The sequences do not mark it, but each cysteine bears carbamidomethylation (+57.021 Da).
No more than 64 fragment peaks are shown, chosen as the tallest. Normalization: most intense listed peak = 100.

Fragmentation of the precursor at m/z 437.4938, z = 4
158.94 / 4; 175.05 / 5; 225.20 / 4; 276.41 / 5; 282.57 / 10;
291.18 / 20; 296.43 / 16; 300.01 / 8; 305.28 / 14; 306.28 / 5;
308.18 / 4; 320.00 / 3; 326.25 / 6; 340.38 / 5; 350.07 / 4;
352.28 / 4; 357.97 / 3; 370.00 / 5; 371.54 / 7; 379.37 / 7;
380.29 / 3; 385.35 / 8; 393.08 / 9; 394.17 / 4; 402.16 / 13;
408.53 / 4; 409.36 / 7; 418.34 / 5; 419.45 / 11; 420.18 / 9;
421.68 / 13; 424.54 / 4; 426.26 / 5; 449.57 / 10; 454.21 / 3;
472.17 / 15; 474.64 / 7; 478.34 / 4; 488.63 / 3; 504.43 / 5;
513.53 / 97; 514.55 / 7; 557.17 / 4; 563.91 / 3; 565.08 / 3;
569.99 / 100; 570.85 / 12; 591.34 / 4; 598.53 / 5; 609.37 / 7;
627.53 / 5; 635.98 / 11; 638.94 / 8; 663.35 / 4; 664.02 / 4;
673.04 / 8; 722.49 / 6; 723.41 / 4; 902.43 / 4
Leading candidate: REVSHIFRPFVGFR (confidence 99%)
Theoretical neutral mass: 1745.9478 Da
Precursor error: -1.0 ppm
Measured neutral mass: 1745.946 Da
What each peak is: 569.99 = y9²⁺, 513.53 = y8²⁺ or b8²⁺, 296.43 = b5-H2O²⁺, 472.17 = b4, 305.28 = b5²⁺ or y2-NH3, 385.35 = b3, 609.37 = b5, 379.37 = y3, 175.05 = y1, 591.34 = b5-H2O, 478.34 = y4

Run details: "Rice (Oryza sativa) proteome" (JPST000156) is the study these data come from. Species: Oryza sativa. The protease used was trypsin. Acquisition was done on LTQ Orbitrap. Fragment tolerance: 0.5 m/z.